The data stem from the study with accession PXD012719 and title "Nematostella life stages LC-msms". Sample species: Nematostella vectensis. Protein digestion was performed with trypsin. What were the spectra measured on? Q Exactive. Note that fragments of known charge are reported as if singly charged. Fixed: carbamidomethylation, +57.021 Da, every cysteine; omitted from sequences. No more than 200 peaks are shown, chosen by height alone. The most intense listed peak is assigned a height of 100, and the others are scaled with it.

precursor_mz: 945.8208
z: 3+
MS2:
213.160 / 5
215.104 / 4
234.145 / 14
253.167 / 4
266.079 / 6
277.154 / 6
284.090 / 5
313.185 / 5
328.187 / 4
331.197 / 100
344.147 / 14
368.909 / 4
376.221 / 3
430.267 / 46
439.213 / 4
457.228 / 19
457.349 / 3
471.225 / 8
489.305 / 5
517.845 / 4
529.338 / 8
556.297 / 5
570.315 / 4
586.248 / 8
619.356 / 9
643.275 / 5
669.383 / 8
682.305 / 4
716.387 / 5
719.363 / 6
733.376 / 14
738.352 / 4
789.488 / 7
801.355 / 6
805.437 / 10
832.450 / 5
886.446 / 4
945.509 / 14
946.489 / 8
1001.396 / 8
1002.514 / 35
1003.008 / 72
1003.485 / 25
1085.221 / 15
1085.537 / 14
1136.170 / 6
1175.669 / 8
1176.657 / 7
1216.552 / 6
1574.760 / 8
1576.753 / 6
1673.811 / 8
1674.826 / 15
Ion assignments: 234.145 is y2, 331.197 is y3, 430.267 is y4, 529.338 is y5, 789.488 is y7, 1175.669 is y11, 1002.514 is y18²⁺, 213.160 is b2, 457.228 is b4, 556.297 is b5, 669.383 is b6, 832.450 is b7, 313.185 is y3-H2O, 439.213 is b4-H2O, 215.104 is DV internal, 277.154 is LY internal, 328.187 is DVL internal, 344.147 is VED internal, 376.221 is VLY internal, 471.225 is PPFE internal, 586.248 is PPFED internal, 643.275 is PPFEDG internal, 1003.008 is y18²⁺ M+1
Likeliest peptide: LVEDVLYPPFEDGWGDTLFLVVPSK (90%)
Elemental formula: C136H199N27O39
Calculated mass: 2834.4418 Da
Mass error: -0.5 ppm
Cleavages seen: 11 of 24
Neutral mass: 2834.441 Da